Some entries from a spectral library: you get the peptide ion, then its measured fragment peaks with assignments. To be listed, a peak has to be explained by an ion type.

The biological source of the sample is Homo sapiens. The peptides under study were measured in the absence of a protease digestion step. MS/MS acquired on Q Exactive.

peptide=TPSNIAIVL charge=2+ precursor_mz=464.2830
796.453,5 b8
779.431,3 b8-NH3
778.440,2 b8-H2O
697.387,52 b7
680.363,27 b7-NH3
679.378,17 b7-H2O
669.394,20 a7
596.340,14 int PSNIAI
584.304,100 b6
567.282,24 b6-NH3
566.293,34 b6-H2O
556.309,13 a6
513.266,46 b5
496.237,6 b5-NH3
495.256,7 b5-H2O
485.271,18 a5
483.257,25 int PSNIA
412.218,30 int PSNI
400.181,17 b4
386.203,3 int SNIA
383.155,2 b4-NH3
382.170,5 b4-H2O
315.166,2 int SNI
299.171,5 int NIA
299.135,20 int PSN
281.125,6 int PSN-H2O
231.170,33 y2
213.160,3 y2-H2O
132.102,42 y1
Certainty: high

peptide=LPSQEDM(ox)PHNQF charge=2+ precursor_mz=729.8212
1458.628,55 p
1345.538,100 y11
1248.497,81 y10
1231.467,11 y10-NH3
1230.491,7 y10-H2O
1184.495,28 y10-CH4SO
1144.436,10 y9-NH3
1033.405,24 y8
969.408,11 y8-CH4SO
904.359,20 y7
840.363,7 y7-CH4SO
817.333,9 b7
789.325,11 y6
725.331,9 y6-CH4SO
670.299,12 b6
664.766,13 y11-NH3++
647.280,15 b11++
642.297,58 y5
625.268,14 y5-NH3
624.754,7 y10++
583.246,20 b10++
557.221,17 int PSQED
555.286,7 b5
545.245,7 y4
442.194,11 int PSQE
408.186,11 y3
391.161,8 y3-NH3
313.151,9 int PSQ
295.141,6 int PSQ-H2O
277.118,8 y2-NH3
276.135,8 y2-H2O
263.069,4 int DM(ox)
243.109,10 int NQ
235.119,7 int PH
216.098,8 int SQ
211.144,13 b2
185.092,12 int PS
183.149,22 a2
166.086,8 y1
120.081,5 imm F
Certainty: high

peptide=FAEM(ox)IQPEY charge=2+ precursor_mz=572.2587
736.334,22 b6
708.343,6 a6
672.337,9 b6-CH4SO
608.273,20 b5
580.279,19 a5
544.276,12 b5-CH4SO
518.227,10 y4-H2O
495.191,39 b4
461.206,9 int AEM(ox)I
408.177,49 y3
390.166,14 y3-H2O
348.158,8 b3
311.124,5 y2
293.113,27 y2-H2O
277.087,13 int EM(ox)
259.075,6 int EM(ox)-H2O
242.150,8 int IQ
227.102,60 int PE
219.113,6 b2
199.108,27 int PE-CO
182.081,63 y1
136.076,100 imm Y
Certainty: high

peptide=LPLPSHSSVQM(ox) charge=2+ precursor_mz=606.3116
1046.557,21 b10
1001.469,22 y9
918.504,48 b9
900.486,16 b9-H2O
888.380,100 y8
871.367,18 y8-NH3
870.379,8 y8-H2O
824.392,18 y8-CH4SO
819.434,11 b8
645.368,7 b6
595.286,17 int PSHSSV
444.697,9 y8++
324.228,14 b3
294.113,16 y2
277.084,31 y2-NH3
276.102,24 y2-H2O
211.144,83 b2
183.149,40 a2
166.053,56 y1
Certainty: high

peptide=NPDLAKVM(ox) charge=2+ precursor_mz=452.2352
692.365,74 y6
577.337,71 y5
464.254,100 y4
412.294,19 int LAKV
395.211,32 y7++
393.215,67 y3
265.121,30 y2
212.103,19 b2
201.124,33 y2-CH4SO
195.076,25 b2-NH3
184.108,11 a2
166.054,50 y1
Certainty: high